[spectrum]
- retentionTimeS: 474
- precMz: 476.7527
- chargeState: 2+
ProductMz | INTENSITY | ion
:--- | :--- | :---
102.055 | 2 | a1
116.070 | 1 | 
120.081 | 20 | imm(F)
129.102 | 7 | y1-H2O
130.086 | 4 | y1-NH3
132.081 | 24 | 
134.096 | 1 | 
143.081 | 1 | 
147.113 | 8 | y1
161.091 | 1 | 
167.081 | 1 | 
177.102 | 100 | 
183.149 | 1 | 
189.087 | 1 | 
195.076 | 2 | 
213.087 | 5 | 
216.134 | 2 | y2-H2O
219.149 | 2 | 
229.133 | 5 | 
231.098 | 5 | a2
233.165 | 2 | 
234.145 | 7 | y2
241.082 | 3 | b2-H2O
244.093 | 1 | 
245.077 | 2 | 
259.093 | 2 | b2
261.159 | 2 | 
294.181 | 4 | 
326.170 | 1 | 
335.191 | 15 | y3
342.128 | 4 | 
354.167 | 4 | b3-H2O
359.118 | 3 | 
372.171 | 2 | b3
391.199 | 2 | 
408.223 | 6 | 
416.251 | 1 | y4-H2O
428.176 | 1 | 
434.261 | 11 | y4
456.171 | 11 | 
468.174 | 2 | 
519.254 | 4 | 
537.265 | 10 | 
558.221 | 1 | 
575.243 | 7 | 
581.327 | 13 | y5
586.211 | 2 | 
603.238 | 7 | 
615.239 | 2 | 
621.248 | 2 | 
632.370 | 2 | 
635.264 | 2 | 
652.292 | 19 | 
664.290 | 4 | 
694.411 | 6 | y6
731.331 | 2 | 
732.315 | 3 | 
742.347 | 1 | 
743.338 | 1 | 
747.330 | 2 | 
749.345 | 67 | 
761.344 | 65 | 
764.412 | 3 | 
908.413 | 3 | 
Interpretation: EELFVTSK
ID confidence: 99%
Chemical formula: C43H69N9O15
Precursor mass error: -0.5 ppm
Explained intensity: 22%
Cleavages seen: 6 of 7
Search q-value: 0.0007
Neutral mass: 951.491 Da
Order not fixed by the main ion series: none

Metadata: Digestion was done with trypsin. MS instrument: Orbitrap Fusion Lumos.